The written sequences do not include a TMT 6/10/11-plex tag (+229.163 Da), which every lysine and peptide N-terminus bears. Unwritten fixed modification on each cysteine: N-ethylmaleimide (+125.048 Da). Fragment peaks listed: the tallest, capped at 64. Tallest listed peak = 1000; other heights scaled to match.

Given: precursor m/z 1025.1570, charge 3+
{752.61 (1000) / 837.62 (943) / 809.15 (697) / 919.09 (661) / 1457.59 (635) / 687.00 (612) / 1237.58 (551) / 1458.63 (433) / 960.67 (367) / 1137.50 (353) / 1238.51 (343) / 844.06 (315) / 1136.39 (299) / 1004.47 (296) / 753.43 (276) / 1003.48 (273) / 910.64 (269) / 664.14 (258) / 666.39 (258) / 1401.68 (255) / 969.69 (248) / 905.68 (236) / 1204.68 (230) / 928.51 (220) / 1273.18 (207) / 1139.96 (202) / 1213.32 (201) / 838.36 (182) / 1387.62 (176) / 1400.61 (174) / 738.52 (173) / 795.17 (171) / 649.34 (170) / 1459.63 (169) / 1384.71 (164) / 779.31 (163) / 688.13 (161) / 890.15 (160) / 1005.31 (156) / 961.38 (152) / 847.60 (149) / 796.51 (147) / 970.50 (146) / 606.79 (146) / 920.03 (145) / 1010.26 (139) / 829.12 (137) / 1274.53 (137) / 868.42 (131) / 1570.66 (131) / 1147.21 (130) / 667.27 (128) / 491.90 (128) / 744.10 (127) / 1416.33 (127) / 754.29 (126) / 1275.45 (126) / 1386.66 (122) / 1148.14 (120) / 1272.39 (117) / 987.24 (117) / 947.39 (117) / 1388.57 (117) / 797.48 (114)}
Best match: LDWSHNFT[Formyl]NMLGYTDPQFTELMR [more likely than not] / LDWS[Formyl]HNFTNMLGYTDPQFTELMR [less likely]
Localization is not certain.
Measured neutral mass: 3072.449 Da
Ion assignments, taking the likeliest candidate: 649.34 y5; 796.51 y6 +F; 1136.39 y9 +DPQ; 1237.58 y10 +T; 1400.61 y11 +Y; 1457.59 y12 +G; 1570.66 y13 +L; 868.42 b5; 491.90 b6^2 +N; 687.00 b9^2 +FT[Formyl]N; 752.61 b10^2 +M; 809.15 b11^2 +L; 837.62 b12^2 +G; 919.09 b13^2 +Y; 969.69 b14^2 +T; 1139.96 b17^2 +DPQ; 1213.32 b18^2 +F; 1384.71 b21^2 +TEL; 779.31 y6-NH3; 1003.48 y8-H2O; 1004.47 y8-NH3; 960.67 b14-H2O^2; 1005.31 y8-NH3 isotope; 1238.51 y10 isotope; 1458.63 y12 isotope

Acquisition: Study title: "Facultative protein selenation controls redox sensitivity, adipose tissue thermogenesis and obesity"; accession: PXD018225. Sample species: Mus musculus. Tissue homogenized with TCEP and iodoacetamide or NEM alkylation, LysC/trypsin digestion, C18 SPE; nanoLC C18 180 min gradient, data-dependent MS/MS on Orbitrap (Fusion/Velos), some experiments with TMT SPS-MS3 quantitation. Cleavage enzyme: trypsin. The spectra come from LTQ Orbitrap Velos, and fragmentation was by CID. Fragments were measured at unit resolution, so match them within 0.5 m/z.